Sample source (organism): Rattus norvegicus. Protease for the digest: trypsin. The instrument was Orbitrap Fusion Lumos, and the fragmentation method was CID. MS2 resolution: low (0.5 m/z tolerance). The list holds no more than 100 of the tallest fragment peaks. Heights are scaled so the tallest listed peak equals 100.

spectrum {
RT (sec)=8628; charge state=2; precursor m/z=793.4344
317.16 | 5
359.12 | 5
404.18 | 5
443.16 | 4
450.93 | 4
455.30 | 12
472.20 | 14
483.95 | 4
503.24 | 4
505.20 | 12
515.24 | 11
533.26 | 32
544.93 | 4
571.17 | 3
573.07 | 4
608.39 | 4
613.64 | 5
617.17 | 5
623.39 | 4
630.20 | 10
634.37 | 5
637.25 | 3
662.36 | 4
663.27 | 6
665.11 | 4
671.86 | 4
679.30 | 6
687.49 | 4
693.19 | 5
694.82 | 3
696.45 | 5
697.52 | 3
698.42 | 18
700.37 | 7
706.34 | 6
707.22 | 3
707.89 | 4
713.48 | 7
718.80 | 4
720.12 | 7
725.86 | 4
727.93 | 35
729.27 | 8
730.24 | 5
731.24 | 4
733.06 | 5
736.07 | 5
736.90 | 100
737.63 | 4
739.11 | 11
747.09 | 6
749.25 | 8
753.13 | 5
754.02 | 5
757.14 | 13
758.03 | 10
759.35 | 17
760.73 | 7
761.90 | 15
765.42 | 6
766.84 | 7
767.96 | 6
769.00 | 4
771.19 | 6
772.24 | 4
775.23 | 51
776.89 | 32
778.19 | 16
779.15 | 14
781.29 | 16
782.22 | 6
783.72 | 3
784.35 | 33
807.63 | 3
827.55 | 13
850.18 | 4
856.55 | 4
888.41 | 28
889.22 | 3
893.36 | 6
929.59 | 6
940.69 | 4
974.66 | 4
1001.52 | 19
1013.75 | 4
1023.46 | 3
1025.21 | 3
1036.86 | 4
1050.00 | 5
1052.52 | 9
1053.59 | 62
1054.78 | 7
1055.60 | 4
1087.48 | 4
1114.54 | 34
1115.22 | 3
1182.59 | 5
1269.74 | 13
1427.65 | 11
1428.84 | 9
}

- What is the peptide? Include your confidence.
  * (+229.16)-SSEPEEIIPSRL (prob. 99%)

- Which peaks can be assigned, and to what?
  317.16 is b1, 404.18 is b2, 455.30 is y4-NH3, 472.20 is y4, 505.20 is a3, 515.24 is b3-H2O, 533.26 is b3, 630.20 is b4, 698.42 is y6, 727.93 is b11 2+, 759.35 is b5, 784.35 is prec-H2O 2+, 827.55 is y7, 888.41 is b6, 889.22 is b6 isotope, 1001.52 is b7, 1053.59 is y9, 1054.78 is y9 isotope, 1114.54 is b8, 1182.59 is y10, 1269.74 is y11